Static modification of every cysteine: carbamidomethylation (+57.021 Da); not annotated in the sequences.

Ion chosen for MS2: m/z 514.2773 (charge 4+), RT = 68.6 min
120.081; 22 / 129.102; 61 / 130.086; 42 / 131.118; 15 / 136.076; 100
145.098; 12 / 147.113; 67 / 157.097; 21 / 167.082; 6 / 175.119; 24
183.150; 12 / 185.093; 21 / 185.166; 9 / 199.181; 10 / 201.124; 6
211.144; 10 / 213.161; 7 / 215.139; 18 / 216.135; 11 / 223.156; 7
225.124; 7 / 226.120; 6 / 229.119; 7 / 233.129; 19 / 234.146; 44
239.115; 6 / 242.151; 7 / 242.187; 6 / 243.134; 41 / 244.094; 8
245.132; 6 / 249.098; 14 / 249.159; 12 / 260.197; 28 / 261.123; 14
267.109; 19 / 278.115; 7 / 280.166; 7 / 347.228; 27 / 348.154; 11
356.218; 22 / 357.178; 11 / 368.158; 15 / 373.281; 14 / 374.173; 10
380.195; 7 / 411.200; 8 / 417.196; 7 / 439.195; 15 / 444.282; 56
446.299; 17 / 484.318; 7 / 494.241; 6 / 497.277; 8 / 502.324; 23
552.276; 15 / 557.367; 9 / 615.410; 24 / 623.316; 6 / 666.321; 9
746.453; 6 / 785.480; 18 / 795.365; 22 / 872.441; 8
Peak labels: 147.11 (y1 +K) | 234.15 (y2 +S) | 347.23 (y3 +L) | 446.30 (y4 +V) | 185.09 (b2 +SP) | 348.15 (b3 +Y) | 129.10 (y1-H2O) | 130.09 (y1-NH3) | 216.14 (y2-H2O) | 215.14 (y4-NH3(2+)) | 167.08 (b2-H2O) | 157.10 (a2) | 136.08 (immonium Y)
Match: SPYIDKITHYNYLVLSK
ID confidence: highly likely
Modifications: none
Monoisotopic mass: 2053.0884 Da
Backbone bonds with an ion: 6 of 16
Order not fixed by the main ion series: S1-P2, I4-L13
Likely interfering peptide: IQDLLPSLK (2+, m/z 513.81): 242.15 (b2) | 260.20 (y2) | 357.18 (b3) | 444.28 (y4) | 557.37 (y5) | 785.48 (y7)

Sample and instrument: Digestion: trypsin. Spectra were acquired by HCD fragmentation; the instrument was Q Exactive.